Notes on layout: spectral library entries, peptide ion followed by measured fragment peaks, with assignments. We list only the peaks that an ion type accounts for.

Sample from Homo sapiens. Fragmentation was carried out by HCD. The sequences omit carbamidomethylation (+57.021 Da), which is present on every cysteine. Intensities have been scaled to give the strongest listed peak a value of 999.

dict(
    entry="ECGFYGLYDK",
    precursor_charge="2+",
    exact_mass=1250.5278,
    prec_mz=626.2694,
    ms2={120.0806: (999, "F immonium"), 136.0754: (553, "Y immonium"), 129.1019: (525, "y1-H2O"), 329.0907: (417, "b3-H2O"), 595.3090: (399, "y5"), 758.3687: (356, "y6"), 147.1124: (325, "y1"), 425.2021: (318, "y3"), 262.1384: (269, "y2"), 272.0691: (250, "b2-H2O"), 962.4568: (210, "y8"), 102.0551: (179, "a1"), 130.0859: (178, "y1-NH3"), 334.1771: (106, "internal-YGL"), 221.0903: (78, "internal-YG"), 905.4362: (74, "y7"), 290.0795: (72, "b2"), 476.1573: (69, "b4-H2O"), 143.1174: (62, "internal-GL-CO"), 262.0846: (50, "a2"), 133.0423: (32, "C(cam) immonium"), 171.1119: (29, "internal-GL"), 218.0583: (28, "internal-CG")}
)
Assignment confidence: very strong, 99%